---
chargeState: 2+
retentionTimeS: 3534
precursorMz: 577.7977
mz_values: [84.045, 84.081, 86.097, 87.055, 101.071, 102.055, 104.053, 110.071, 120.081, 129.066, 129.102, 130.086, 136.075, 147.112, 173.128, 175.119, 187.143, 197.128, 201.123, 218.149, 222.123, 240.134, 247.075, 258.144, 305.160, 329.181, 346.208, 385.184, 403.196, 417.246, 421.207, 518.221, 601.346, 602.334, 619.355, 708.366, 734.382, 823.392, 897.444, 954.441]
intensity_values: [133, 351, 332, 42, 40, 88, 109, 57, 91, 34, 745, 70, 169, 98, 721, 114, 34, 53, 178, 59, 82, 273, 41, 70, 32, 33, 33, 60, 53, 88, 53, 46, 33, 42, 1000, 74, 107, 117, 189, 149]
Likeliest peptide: EKYDPSLFR
Certainty: near certain, 99%
Not ruled out: none close
PTMs: none
Molecular formula: C53H79N13O16
Monoisotopic mass: 1153.5768 Da
Precursor mass error: +3.5 ppm
Backbone bonds with an ion: 4 of 8
Source protein: 5MP1/2-like HEAT domain-containing protein (MEDL_25034, A0A8S3RS40)
Position in protein: 24-32
Peak labels:
84.045  imm E-H2O
84.081  imm K-NH3
86.097  imm L/I
102.055  a1
120.081  imm F
136.075  imm Y
175.119  y1
240.134  b2-H2O
258.144  b2
305.160  y2-NH3
403.196  b3-H2O
421.207  b3
518.221  b4-H2O
601.346  y5-H2O
602.334  y5-NH3
619.355  y5
734.382  y6
897.444  y7
Likely co-fragmented peptide: SLMDYQAQAK (2+), giving y1 147.112, b2 201.123, y2 218.149, y3 346.208, y4 417.246, y6 708.366, y7 823.392

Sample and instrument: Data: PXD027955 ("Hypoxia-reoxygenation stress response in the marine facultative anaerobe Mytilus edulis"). The sample under study is from Mytilus edulis. The digesting enzyme was trypsin. Instrument used: Q Exactive.